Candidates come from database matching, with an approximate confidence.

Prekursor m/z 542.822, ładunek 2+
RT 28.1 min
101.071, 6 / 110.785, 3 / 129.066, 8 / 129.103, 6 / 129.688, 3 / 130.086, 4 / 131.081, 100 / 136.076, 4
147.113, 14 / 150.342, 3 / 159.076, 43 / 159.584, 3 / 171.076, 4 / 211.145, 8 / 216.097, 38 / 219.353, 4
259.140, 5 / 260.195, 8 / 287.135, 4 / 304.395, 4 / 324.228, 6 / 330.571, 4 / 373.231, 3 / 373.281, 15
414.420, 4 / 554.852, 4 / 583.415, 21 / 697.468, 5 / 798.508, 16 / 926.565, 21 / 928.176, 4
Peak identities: 101.07 -> AG-CO internal; 129.07 -> AG internal; 129.10 -> y1-H2O; 130.09 -> y1-NH3; 131.08 -> a2; 147.11 -> y1; 159.08 -> b2; 211.15 -> PI internal; 216.10 -> b3; 259.14 -> a4; 260.20 -> y2; 287.14 -> b4; 324.23 -> PII internal; 373.28 -> y3; 583.42 -> y5; 798.51 -> y7; 926.57 -> y9
ID: SAGATNPIILK
Certainty: 99%
Molecular formula: C48H85N13O15 | Calculated mass: 1083.6288 Da | Explained intensity: 86% | Bonds covered: 7 of 10 | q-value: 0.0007 | Residues the ladder does not order: S1-A2, T5-N6, P7-I8

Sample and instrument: The biological source of the sample is Prorocentrum donghaiense. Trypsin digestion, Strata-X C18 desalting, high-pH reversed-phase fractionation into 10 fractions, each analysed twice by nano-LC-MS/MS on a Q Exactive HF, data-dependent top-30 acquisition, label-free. Conditions of this sample: material: cells (field phytoplankton); setting: coastal sea, dinoflagellate bloom area; extract: tryptic peptides, high-pH reversed-phase fraction. Digestion of the proteins employed trypsin. These are HCD spectra acquired on Q Exactive HF.